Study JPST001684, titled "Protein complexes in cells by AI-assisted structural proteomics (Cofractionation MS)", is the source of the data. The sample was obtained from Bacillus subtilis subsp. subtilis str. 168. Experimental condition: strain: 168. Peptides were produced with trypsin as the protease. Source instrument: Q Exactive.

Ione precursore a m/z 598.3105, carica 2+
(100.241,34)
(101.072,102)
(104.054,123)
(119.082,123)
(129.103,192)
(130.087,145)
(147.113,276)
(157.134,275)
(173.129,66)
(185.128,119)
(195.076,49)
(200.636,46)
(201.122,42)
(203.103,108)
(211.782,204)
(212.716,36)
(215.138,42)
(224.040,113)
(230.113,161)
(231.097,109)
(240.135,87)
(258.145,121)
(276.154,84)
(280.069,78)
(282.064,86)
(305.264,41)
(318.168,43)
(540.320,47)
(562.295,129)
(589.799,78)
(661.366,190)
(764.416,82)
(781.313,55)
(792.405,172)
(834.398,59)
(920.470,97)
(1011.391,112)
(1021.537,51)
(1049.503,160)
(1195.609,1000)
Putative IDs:
#1 RLYEVMQEK [firm]
PTMs: none
Calculated mass: 1194.6067 Da
Explained intensity: 56%
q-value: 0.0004
Protein: Uncharacterized ABC transporter ATP-binding protein YkpA (ykpA, O31716)
Taxon: Bacillus subtilis
Stretches of unproven order: R1-E4
Fragment annotation:
m/z 101.072: imm(Q)
m/z 104.054: imm(M)
m/z 129.103: y(1)-18
m/z 130.087: y(1)-17
m/z 147.113: y(1)
m/z 258.145: y(2)-18
m/z 276.154: y(2)
m/z 562.295: b(4)
m/z 589.799: prec-17(2+)
m/z 661.366: b(5)
m/z 792.405: b(6)
m/z 920.470: b(7)
m/z 1049.503: b(8)
m/z 1195.609: prec